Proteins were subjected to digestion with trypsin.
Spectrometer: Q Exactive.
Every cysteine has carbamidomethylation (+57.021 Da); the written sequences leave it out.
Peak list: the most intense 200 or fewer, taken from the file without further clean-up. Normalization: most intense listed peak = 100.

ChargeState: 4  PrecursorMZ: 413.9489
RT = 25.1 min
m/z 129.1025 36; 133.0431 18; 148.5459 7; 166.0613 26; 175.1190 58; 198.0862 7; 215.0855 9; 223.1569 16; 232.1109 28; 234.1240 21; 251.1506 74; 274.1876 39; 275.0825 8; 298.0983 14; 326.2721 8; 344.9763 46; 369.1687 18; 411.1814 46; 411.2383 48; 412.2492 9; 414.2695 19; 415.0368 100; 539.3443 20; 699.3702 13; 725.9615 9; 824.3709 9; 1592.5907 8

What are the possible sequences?
LHCVDNTNCKHVR
Certainty: firm
Competing matches: none found

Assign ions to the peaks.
{"175.1190": "y1", "274.1876": "y2", "539.3443": "y4", "699.3702": "y5", "251.1506": "b2", "411.1814": "b3", "223.1569": "a2", "275.0825": "int(NC)", "298.0983": "int(HC)", "133.0431": "imm C(cam)"}